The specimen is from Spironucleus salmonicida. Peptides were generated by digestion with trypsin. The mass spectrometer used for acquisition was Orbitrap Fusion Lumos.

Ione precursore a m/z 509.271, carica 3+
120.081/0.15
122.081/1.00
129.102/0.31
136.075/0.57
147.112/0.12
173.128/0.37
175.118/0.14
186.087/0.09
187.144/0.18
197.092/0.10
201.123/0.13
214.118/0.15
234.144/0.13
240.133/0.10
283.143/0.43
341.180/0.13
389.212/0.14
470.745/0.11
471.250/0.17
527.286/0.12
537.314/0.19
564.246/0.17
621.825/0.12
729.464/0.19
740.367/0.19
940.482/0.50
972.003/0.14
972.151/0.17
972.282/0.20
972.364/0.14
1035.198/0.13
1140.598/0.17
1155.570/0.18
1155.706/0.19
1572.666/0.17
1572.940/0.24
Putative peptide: VNATSISIDHVNQK
P(correct): 99%
Chemical formula: C64H108N20O23
Share of listed intensity explained: 27%
Cleavages seen: 7 of 13
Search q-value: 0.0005
From protein: V-type proton ATPase subunit a (SS50377_16760, V6LGS4)
Taxon: Spironucleus salmonicida
Stretches of unproven order: V1-N2, A3-T4, S7-I8, D9-V11, N12-Q13
Peak labels:
- 147.112: y1
- 389.212: y3
- 740.367: y6
- 940.482: y8
- 470.745: y8^2
- 527.286: y9^2
- 1140.598: y10
- 214.118: b2
- 129.102: y1-18
- 471.250: y4-17
- 197.092: b2-17